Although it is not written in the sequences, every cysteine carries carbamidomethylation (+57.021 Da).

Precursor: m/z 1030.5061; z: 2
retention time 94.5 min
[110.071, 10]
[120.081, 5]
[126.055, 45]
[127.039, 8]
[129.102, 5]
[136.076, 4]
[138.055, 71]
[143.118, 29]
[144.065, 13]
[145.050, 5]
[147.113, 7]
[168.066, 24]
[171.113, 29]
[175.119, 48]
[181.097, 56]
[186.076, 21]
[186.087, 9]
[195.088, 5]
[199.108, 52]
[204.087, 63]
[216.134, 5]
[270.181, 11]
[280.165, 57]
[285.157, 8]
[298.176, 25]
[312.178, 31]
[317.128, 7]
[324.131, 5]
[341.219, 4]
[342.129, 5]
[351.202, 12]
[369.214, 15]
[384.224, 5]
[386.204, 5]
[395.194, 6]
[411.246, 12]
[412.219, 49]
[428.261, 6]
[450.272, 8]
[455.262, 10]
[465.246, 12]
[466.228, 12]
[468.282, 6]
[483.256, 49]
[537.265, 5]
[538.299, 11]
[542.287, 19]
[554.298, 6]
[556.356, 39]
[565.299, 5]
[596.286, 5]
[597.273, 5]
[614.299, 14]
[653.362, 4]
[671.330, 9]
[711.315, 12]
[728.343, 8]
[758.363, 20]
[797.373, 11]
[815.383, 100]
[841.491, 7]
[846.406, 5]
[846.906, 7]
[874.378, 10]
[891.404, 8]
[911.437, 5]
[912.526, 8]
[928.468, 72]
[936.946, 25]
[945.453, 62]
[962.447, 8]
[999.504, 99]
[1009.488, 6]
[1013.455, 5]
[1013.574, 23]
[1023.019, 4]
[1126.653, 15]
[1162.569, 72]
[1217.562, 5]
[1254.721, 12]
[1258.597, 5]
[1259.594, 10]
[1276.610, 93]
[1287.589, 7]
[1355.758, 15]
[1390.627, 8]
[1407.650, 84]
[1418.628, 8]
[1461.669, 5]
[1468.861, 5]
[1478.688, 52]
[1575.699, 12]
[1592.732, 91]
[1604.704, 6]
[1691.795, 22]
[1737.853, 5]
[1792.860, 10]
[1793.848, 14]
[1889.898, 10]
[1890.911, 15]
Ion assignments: {"175.119": "y1", "312.178": "y2", "411.246": "y3", "542.287": "y4", "671.330": "y5", "758.363": "y6", "815.383": "y7", "928.468": "y8", "999.504": "y9", "1162.569": "y10", "1276.610": "y11", "1407.650": "y12", "1478.688": "y13", "1592.732": "y14", "1691.795": "y15", "846.406": "y15++", "1792.860": "y16", "1889.898": "y17", "945.453": "y17++", "171.113": "b2", "369.214": "b4", "468.282": "b5", "653.362": "b7", "797.373": "y7-H2O", "911.437": "y8-NH3", "1258.597": "y11-H2O", "1259.594": "y11-NH3", "1390.627": "y12-NH3", "1461.669": "y13-NH3", "1575.699": "y14-NH3", "936.946": "y17-NH3++", "351.202": "b4-H2O", "450.272": "b5-H2O", "565.299": "b6-NH3", "143.118": "a2", "341.219": "a4", "181.097": "internal-PT-H2O", "186.087": "internal-NA", "199.108": "internal-PT", "280.165": "internal-VPT-H2O", "285.157": "internal-VNA", "298.176": "internal-VPT", "317.128": "internal-NAM", "386.204": "internal-TVNA", "412.219": "internal-PTVN", "483.256": "internal-PTVNA", "614.299": "internal-PTVNAM", "110.071": "immonium H", "136.076": "immonium Y", "846.906": "y15++ M+1", "1890.911": "y17 M+1"}
Sequences that fit:
  AVPTVNAMNYALGSEMVHR [0.99]
Mods: none | Calculated monoisotopic mass: 2058.9979 Da | Intensity explained: 71% | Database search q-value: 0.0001 | Protein match: RPE-retinal G protein-coupled receptor (RGR, P47803) | Residues: 256-274 | Measured neutral mass: 2058.998 Da

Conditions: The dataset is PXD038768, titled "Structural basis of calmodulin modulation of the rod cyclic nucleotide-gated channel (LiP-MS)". Species sampled: Bos taurus. Sample details: material: rod outer segment membranes. The peptides come from proteins digested with trypsin. The instrument was Orbitrap Exploris 480, and the fragmentation method was HCD.